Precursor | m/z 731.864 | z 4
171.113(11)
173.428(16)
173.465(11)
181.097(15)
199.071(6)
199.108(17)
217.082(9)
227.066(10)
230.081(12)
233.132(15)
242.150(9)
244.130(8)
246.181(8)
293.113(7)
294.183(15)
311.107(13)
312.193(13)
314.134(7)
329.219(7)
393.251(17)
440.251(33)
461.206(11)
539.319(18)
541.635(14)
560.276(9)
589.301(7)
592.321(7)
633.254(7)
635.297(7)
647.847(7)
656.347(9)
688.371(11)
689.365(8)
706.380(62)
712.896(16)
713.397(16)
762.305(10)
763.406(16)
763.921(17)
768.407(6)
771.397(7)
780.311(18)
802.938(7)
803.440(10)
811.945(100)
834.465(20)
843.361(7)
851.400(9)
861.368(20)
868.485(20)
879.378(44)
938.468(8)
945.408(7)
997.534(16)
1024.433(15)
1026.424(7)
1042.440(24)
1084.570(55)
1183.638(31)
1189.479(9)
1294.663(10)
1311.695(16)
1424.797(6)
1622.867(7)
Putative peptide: [+43.0058]-DSNKYEVYM[+15.9949]LPTLQVSYKPTDFVK (confidence 0.80)
Marked peaks: y2 = 246.181 | y3 = 393.251 | y6 = 706.380 | y7 = 834.465 | y8 = 997.534 | y9 = 1084.570 | y10 = 1183.638 | y10++ = 592.321 | y11 = 1311.695 | y11++ = 656.347 | y12 = 1424.797 | y12++ = 712.896 | y13++ = 763.406 | y14 = 1622.867 | y14++ = 811.945 | y14+++ = 541.635 | y15++ = 868.485 | b6 = 780.311 | b7 = 879.378 | b8 = 1042.440 | b9 = 1189.479 | y6-H2O = 688.371 | y11-NH3 = 1294.663 | y11-NH3++ = 647.847 | y14-H2O++ = 802.938 | y14-NH3++ = 803.440 | b5-H2O = 633.254 | b6-H2O = 762.305 | b7-H2O = 861.368 | b8-H2O = 1024.433 | internal PT-CO = 171.113 | internal PT-H2O = 181.097 | internal TD-H2O = 199.071 | internal PT = 199.108 | internal TD = 217.082 | internal LQ = 242.150 | internal YE = 293.113 | internal LPT-H2O = 294.183 | internal YM[+15.9949] = 311.107 | internal LPT = 312.193 | internal PTD = 314.134 | internal PTLQ = 440.251 | internal PTDF = 461.206 | internal PTLQV = 539.319 | y12++ isotope = 713.397

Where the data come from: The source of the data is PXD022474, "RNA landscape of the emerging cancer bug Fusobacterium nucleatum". Organism: Fusobacterium nucleatum subsp. nucleatum ATCC 23726. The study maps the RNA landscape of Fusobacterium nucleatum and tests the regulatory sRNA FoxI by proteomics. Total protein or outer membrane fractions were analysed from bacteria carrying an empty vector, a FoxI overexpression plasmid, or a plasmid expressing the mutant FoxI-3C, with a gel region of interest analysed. Digested with trypsin. Acquisition details: instrument Orbitrap Fusion, fragmentation HCD.